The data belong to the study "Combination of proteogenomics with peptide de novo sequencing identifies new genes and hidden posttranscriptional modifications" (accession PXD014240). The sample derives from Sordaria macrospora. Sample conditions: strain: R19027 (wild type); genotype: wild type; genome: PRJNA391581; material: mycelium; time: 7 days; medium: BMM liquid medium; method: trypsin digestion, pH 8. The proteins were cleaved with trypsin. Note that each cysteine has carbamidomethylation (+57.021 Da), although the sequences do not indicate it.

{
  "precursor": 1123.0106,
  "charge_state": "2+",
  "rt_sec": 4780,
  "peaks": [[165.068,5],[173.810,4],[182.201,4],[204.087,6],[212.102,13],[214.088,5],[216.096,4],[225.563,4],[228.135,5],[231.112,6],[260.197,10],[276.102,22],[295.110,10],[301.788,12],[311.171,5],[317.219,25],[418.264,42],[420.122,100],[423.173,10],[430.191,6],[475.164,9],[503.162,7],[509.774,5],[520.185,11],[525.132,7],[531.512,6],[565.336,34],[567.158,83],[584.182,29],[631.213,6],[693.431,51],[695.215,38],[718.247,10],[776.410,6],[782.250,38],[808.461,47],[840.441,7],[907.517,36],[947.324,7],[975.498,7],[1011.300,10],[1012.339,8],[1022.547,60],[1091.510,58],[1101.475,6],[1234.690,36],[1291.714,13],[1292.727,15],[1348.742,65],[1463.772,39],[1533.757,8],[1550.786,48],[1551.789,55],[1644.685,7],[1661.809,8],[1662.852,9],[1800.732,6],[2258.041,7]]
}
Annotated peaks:
| m/z | ion |
|---|---|
| 228.14 | int. GGL |
| 260.20 | y2 |
| 295.11 | int. FM[Oxidation] |
| 317.22 | y3 |
| 418.26 | y4 |
| 520.19 | b4-CH4SO |
| 565.34 | y5 |
| 584.18 | b4 |
| 631.21 | b5-CH4SO |
| 693.43 | y6 |
| 695.22 | b5 |
| 718.25 | b6-CH4SO |
| 782.25 | b6 |
| 808.46 | y7 |
| 907.52 | y8 |
| 1011.30 | b9 |
| 1022.55 | y9 |
| 1234.69 | y11 |
| 1291.71 | y12 |
| 1292.73 | y12 isotope |
| 1348.74 | y13 |
| 1463.77 | y14 |
| 1533.76 | y15-NH3 |
| 1550.79 | y15 |
| 1551.79 | y15 isotope |
| 1661.81 | y16 |
Possible identities:
- CEFM[Oxidation]Q[Ammonia-loss]SDGGLVDVDKFTGLK: 70%